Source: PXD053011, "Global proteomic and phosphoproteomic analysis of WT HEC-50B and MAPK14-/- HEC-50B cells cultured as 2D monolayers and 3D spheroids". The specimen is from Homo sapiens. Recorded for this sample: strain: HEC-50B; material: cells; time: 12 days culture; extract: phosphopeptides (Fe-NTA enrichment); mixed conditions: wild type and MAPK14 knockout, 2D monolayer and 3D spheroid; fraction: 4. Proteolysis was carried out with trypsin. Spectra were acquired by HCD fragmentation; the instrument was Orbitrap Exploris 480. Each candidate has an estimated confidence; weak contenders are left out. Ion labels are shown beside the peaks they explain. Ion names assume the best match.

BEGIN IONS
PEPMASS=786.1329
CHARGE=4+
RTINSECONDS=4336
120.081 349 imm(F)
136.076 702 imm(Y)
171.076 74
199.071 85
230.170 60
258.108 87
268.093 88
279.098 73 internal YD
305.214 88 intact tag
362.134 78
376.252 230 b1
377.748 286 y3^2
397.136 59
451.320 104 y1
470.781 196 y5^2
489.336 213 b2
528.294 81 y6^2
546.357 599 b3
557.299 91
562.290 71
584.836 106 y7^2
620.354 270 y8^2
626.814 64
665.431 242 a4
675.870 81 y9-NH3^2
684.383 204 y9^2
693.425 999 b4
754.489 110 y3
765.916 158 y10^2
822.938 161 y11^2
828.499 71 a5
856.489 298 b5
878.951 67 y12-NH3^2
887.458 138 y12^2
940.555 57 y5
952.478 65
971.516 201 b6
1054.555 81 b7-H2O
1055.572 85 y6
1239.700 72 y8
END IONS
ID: (tmtpro)-ALGFYDTS(ph)EENYQALDADFRK(tmtpro) (confidence 0.50) / (tmtpro)-ALGFYDT(ph)SEENYQALDADFRK(tmtpro) (confidence 0.45)
Localization is not certain.
Protein match: Cell division cycle 5-like protein (CDC5L, Q99459) | Location: 221-241 | Organism: Homo sapiens | Precursor neutral mass: 3140.502 Da